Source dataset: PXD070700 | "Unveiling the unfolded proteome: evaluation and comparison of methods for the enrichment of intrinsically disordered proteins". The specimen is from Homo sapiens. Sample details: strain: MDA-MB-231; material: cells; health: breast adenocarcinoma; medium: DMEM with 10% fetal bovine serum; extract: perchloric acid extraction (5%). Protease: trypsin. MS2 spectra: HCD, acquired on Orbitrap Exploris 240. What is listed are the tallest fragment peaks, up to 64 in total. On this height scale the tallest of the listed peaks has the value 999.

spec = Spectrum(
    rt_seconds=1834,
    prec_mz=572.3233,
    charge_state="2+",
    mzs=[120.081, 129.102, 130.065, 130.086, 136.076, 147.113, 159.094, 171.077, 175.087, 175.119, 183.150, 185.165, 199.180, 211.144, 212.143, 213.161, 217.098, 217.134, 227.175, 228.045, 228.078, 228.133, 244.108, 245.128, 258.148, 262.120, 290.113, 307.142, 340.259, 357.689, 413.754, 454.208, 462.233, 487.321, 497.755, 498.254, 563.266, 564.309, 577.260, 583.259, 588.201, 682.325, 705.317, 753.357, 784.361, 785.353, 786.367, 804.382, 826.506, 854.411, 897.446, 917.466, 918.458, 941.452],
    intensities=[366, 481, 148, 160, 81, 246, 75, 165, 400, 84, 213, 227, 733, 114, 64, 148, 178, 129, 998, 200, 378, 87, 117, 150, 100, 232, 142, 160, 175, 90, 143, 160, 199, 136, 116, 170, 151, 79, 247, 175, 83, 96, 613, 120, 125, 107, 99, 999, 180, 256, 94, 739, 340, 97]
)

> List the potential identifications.
LLIVQDASER
Confidence: 0.99
Alternative assignments: none close

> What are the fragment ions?
ion	m/z
y1	175.119
a2	199.180
b2	227.175
b3	340.259
y4	462.233
y5	577.260
y6	705.317
y7-H2O	786.367
y7	804.382
y8	917.466

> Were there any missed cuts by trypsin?
It has none.

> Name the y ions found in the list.
y1, y4, y5, y6, y7 and y8.

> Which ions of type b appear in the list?
b2 and b3.